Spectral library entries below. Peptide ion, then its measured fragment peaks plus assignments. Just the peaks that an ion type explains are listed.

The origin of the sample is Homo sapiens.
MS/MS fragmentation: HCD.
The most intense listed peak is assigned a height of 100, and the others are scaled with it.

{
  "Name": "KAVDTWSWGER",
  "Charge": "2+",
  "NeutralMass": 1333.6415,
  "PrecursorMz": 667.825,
  "peaks": [[171.1117, 4, "int AV"], [175.1182, 27, "y1"], [182.1278, 8, "b2-H2O"], [183.1119, 13, "b2-NH3"], [200.1389, 18, "b2"], [281.1964, 17, "b3-H2O"], [282.1788, 4, "b3-NH3"], [299.2069, 20, "b3"], [361.1799, 10, "y3"], [414.2335, 26, "b4"], [547.2592, 12, "y4"], [634.2913, 43, "y5"], [658.8213, 25, "parent-H2O++"], [659.3156, 43, "parent-NH3++"], [701.3600, 4, "b6"], [820.3712, 41, "y6"], [921.4186, 85, "y7"], [1036.4421, 93, "y8"], [1135.5126, 100, "y9"], [1206.5505, 88, "y10"]]
}
Certainty: very high